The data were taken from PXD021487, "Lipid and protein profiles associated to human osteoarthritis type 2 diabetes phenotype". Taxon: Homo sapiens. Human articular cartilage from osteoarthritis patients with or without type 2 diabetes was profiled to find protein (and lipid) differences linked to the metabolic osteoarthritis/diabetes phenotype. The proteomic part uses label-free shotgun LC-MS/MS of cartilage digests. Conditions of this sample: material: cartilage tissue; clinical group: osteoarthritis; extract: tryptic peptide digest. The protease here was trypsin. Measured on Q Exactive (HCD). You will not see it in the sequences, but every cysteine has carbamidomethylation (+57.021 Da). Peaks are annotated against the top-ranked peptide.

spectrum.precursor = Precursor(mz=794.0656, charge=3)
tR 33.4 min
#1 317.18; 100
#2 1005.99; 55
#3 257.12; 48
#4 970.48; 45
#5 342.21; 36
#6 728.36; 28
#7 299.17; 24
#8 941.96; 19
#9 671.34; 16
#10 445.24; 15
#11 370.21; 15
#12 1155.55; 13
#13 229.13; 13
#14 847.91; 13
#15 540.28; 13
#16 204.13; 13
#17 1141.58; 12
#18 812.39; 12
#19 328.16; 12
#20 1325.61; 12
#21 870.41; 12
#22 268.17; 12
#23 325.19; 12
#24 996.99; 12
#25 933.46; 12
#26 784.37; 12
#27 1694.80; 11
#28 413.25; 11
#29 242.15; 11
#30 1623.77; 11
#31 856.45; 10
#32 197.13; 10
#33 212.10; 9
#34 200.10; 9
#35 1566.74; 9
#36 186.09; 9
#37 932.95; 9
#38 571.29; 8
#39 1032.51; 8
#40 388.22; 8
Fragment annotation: nothing assigned
Peptide: not identified
Precursor neutral mass: 2379.175 Da